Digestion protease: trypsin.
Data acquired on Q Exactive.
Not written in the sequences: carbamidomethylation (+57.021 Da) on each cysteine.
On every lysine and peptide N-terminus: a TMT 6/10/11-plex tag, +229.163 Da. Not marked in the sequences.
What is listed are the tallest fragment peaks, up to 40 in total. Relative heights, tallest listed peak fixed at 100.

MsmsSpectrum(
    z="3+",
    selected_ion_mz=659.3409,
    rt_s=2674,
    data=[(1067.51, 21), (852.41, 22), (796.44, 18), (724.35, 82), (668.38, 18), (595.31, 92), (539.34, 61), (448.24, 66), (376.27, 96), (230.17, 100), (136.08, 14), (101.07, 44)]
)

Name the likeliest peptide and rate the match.
SMFEQSQIQEYK (high)

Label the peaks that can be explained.
230.17,intact tag
376.27,y1
595.31,b3
724.35,b4
448.24,b2
539.34,y2
101.07,Q immonium
852.41,b5
1067.51,b7
668.38,y3
796.44,y4
136.08,Y immonium

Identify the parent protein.
Myosin regulatory light chain 2, skeletal muscle isoform A (mylpfa, O93409), residues 21 to 32 (not unique: other genes encoding it, 1).

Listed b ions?
b2, b3, b4, b5 and b7.

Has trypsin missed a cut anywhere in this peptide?
The peptide contains none.

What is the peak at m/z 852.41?
Peak m/z 852.41 -> b5: the first 5 residues (SMFEQ), charge 1+.